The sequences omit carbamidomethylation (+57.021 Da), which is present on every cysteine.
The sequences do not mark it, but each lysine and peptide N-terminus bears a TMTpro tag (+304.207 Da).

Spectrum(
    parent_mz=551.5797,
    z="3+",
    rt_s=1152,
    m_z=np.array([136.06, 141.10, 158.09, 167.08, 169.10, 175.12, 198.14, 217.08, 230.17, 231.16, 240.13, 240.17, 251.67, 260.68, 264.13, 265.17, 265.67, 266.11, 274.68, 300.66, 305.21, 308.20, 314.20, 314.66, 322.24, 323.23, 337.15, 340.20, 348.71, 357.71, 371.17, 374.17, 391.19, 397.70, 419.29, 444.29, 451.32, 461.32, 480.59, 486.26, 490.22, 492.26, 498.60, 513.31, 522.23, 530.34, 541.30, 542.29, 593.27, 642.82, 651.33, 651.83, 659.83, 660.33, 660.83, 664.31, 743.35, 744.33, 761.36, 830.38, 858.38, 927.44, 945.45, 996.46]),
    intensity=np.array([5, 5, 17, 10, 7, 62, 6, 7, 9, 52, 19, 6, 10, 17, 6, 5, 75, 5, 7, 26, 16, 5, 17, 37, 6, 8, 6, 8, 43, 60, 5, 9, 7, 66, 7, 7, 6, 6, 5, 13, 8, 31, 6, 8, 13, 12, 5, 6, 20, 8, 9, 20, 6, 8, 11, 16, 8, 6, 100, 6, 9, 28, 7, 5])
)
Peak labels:
  141.10 internal PA-CO
  158.09 y1-NH3
  169.10 internal PA
  175.12 y1
  217.08 internal SE
  231.16 b1++
  240.13 internal PAA
  265.67 b2-H3PO4++
  305.21 whole tag
  314.20 b3-H3PO4++
  314.66 b2++
  371.17 internal PAAM
  374.17 y3-NH3
  391.19 y3
  397.70 b4-H3PO4++
  461.32 b1
  522.23 y4
  530.34 b2-H3PO4
  593.27 y5
  664.31 y6
  743.35 y7-H2O
  744.33 y7-NH3
  761.36 y7
  830.38 y8-H3PO4
  927.44 y9-H3PO4
Interpretation: RS(+79.97)PS(+79.97)PAAMSER
Confidence in the match: secure, 99%
PTMs: phosphorylation on S2 and phosphorylation on S4 | Elemental formula: C55[13C]7H108N18[15N]2O26P2S | Precursor error: +3.5 ppm | Intensity explained: 59% | Bond coverage: 8 of 10 | Protein: VCP nuclear cofactor family member 1 (Vcf1, A2A6P4) | Position in protein: 61-71 | Observed mass: 1651.717 Da

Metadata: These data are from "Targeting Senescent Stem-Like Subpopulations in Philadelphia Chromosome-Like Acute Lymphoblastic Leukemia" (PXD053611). The sample was prepared from Mus musculus. The digest was prepared with trypsin. Instrument and fragmentation method: Q Exactive HF, HCD.